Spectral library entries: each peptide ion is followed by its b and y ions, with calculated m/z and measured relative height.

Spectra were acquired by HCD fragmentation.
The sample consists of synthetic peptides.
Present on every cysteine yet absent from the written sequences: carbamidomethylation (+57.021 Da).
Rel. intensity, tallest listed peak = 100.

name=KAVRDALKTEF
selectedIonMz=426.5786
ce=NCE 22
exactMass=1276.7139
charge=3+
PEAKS
166.086 (48) y_1
200.139 (1) b_2
228.158 (1) b_4++
285.672 (4) b_5++
295.129 (3) y_2
321.190 (1) b_6++
377.732 (4) b_7++
396.177 (2) y_3
441.780 (9) b_8++
490.264 (2) y_8++
492.303 (7) b_9++
524.271 (3) y_4
539.798 (27) y_9++
556.825 (24) b_10++
575.317 (100) y_10++
637.356 (1) y_5
641.373 (1) b_6
708.393 (2) y_6
754.457 (4) b_7
823.420 (1) y_7
882.552 (1) b_8
$$$$

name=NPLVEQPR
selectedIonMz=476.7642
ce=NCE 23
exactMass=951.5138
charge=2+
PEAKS
175.119 (1) y_1
212.103 (24) b_2
265.140 (1) y_4++
272.172 (22) y_2
314.674 (1) y_5++
325.187 (45) b_3
371.216 (13) y_6++
400.230 (18) y_3
419.743 (100) y_7++
424.255 (19) b_4
529.273 (87) y_4
553.298 (5) b_5
628.341 (88) y_5
681.357 (4) b_6
741.425 (33) y_6
838.478 (2) y_7
$$$$

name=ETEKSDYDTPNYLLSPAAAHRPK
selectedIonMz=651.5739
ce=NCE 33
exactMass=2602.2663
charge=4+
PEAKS
147.113 (12) y_1
231.098 (7) b_2
244.166 (20) y_2
269.166 (8) y_4++
304.685 (7) y_5++
340.204 (13) y_6++
400.267 (11) y_3
424.248 (100) y_8++
467.764 (63) y_9++
512.288 (65) y_14+++
524.307 (74) y_10++
537.326 (20) y_4
575.267 (6) b_5
580.849 (54) y_11++
608.363 (27) y_5
662.380 (52) y_12++
679.400 (27) y_6
690.294 (5) b_6
719.402 (44) y_13++
750.437 (18) y_7
767.928 (65) y_14++
847.490 (75) y_8
934.522 (52) y_9
968.384 (29) b_8
1047.606 (27) y_10
1069.432 (18) b_9
1160.690 (8) y_11
$$$$

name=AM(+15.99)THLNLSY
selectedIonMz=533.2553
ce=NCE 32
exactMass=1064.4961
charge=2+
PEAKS
182.081 (100) y_1
219.080 (5) b_2
269.113 (48) y_2
285.639 (1) b_5++
320.127 (1) b_3
342.660 (20) b_6++
382.197 (1) y_3
399.202 (5) b_7++
442.718 (4) b_8++
457.186 (16) b_4
570.270 (20) b_5
684.313 (59) b_6
797.397 (32) b_7
847.431 (1) y_7
884.429 (9) b_8
$$$$

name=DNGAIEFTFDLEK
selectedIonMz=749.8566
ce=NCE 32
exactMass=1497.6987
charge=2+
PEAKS
147.113 (8) y_1
230.077 (43) b_2
276.155 (10) y_2
287.099 (100) b_3
358.136 (45) b_4
389.239 (21) y_3
471.220 (3) b_5
504.266 (19) y_4
651.335 (23) y_5
752.383 (34) y_6
899.451 (55) y_7
1028.494 (83) y_8
1141.578 (54) y_9
1212.615 (8) y_10
1269.636 (12) y_11
$$$$

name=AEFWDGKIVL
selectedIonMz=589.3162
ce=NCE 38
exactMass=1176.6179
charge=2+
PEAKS
132.102 (26) y_1
201.087 (100) b_2
231.170 (16) y_2
344.254 (1) y_3
348.155 (24) b_3
472.349 (4) y_4
529.371 (9) y_5
534.235 (10) b_4
644.398 (12) y_6
649.262 (9) b_5
706.283 (6) b_6
830.477 (5) y_7
834.378 (6) b_7
947.462 (16) b_8
977.545 (1) y_8
1046.531 (1) b_9
$$$$

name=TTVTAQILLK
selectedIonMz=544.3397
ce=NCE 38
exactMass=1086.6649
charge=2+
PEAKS
147.113 (46) y_1
203.103 (84) b_2
260.197 (47) y_2
302.171 (5) b_3
373.281 (57) y_3
403.219 (3) b_4
486.365 (36) y_4
614.424 (19) y_5
685.461 (47) y_6
786.508 (100) y_7
885.577 (42) y_8
986.624 (2) y_9
$$$$

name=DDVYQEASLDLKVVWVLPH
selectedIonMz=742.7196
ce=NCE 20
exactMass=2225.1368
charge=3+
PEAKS
156.077 (4) y_1
231.061 (18) b_2
253.130 (32) y_2
326.184 (5) y_5++
330.130 (59) b_3
366.214 (9) y_3
465.282 (9) y_4
493.193 (24) b_4
545.842 (6) y_9++
603.356 (15) y_10++
621.251 (7) b_5
651.361 (36) y_5
689.330 (5) b_12++
703.414 (23) y_12++
750.294 (8) b_6
750.430 (15) y_6
788.399 (8) b_14++
803.454 (48) y_14++
821.331 (8) b_7
849.498 (5) y_7
867.483 (64) y_15++
881.438 (7) b_15++
949.015 (100) y_16++
1249.558 (4) b_11
1476.722 (4) b_13
$$$$